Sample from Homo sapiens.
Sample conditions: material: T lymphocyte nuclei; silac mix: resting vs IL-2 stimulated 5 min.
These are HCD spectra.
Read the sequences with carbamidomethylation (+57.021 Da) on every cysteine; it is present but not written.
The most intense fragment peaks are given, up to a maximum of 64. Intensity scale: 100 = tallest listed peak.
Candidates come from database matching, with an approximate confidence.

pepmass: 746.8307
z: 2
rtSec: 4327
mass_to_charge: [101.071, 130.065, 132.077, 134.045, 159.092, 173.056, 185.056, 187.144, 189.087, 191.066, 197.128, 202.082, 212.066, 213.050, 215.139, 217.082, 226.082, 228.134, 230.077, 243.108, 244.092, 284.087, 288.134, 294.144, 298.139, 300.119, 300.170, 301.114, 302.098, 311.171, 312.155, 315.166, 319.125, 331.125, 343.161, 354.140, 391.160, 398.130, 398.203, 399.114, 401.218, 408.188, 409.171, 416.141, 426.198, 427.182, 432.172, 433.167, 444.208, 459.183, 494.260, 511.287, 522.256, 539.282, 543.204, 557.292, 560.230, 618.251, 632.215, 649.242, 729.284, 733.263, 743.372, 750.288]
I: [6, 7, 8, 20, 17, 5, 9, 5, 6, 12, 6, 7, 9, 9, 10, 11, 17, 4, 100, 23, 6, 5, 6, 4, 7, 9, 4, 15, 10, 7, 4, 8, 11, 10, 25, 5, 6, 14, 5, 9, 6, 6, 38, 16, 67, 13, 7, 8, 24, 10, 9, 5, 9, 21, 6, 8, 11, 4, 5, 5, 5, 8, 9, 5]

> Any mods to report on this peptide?
No.

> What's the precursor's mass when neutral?
By the relation M = (m/z − 1.00728) × 2, M is 1491.647 Da.

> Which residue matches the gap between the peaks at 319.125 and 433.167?
A residue mass of 114.043, that of asparagine (N), matches the observed gap of 114.042.

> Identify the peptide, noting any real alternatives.
DNLTLWTSENQGD
Match probability: 0.99

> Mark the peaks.
y1 134.045, y2 191.066, y3 319.125, y4 433.167, y6 649.242, y7 750.288, b2 230.077, b3 343.161, b4 444.208, b5 557.292, b6 743.372, y2-H2O 173.056, y3-H2O 301.114, y3-NH3 302.098, y4-NH3 416.141, y6-NH3 632.215, y7-NH3 733.263, b2-H2O 212.066, b2-NH3 213.050, b4-H2O 426.198, b4-NH3 427.182, b5-H2O 539.282, a2 202.082, a3 315.166, LT-CO internal 187.144, TS internal 189.087, LT-H2O internal 197.128, LT internal 215.139, SE internal 217.082, EN-H2O internal 226.082, NL internal 228.134, NQ internal 243.108, EN internal 244.092, WT internal 288.134, LW internal 300.170, SEN internal 331.125, TLW internal 401.218, TSEN internal 432.172, SENQ internal 459.183, imm Q 101.071, imm W 159.092